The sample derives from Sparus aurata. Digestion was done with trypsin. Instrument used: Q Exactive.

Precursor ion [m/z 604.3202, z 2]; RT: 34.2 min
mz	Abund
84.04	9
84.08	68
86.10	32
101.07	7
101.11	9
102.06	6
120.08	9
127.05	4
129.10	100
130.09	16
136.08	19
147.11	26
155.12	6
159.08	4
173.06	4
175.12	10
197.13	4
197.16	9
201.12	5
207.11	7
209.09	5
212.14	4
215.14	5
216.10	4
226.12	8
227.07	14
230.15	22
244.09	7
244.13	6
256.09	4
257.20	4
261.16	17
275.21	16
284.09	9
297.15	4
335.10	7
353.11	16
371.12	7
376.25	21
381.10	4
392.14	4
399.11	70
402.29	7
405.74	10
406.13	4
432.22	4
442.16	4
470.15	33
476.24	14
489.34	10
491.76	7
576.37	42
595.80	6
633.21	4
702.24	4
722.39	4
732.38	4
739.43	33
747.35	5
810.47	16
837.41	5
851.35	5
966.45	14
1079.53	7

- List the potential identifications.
  KIEDFVSQNK (0.99)

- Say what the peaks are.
  y1+ +K 147.11, y2+ +N 261.16, y4+ +SQ 476.24, y7+ +DFV 837.41, y8+ +E 966.45, y9+ +I 1079.53, b6+ 732.38, y1-H2O+ 129.10, y1-NH3+ 130.09, y2-NH3+ 244.13, a1+ 101.11, parent-NH3++ 595.80, immonium E-H2O 84.04, immonium K-NH3 84.08, immonium L/I 86.10, immonium Q 101.07, immonium E 102.06, immonium F 120.08

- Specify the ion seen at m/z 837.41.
  m/z 837.41 is identified as y7+, representing the last 7 residues (DFVSQNK), charge 1+.

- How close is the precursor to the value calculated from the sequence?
  m/z (calc) = 604.3195; error = +1.2 ppm.

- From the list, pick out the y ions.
  y1, y2, y4, y7, y8 and y9.